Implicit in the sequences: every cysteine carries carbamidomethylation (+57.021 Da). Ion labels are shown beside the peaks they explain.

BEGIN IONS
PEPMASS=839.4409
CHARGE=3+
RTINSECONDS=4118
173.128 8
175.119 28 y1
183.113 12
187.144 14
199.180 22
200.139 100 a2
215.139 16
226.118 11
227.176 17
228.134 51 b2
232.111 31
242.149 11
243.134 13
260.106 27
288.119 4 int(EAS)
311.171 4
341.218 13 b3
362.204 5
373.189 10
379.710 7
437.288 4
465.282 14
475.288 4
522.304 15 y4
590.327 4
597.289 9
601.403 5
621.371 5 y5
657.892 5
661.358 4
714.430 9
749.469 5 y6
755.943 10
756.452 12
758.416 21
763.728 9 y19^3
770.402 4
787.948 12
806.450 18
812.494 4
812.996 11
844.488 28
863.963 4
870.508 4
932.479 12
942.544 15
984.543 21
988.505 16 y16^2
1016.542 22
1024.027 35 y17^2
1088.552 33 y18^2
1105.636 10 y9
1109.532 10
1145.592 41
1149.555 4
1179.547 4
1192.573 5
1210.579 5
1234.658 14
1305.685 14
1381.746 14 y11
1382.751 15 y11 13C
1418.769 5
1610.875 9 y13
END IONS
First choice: NILEASYDTKFEEINKVLFSR - 99%
Chemical formula: C114H178N28O36
Matched intensity: 39%
Bonds covered: 11 of 20
Stretches of unproven order: N1-I2, S6-D8, T9-K10, F11-E12, E13-N15, L18-S20

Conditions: enzyme=trypsin. The experiment used Q Exactive HF as its mass spectrometer.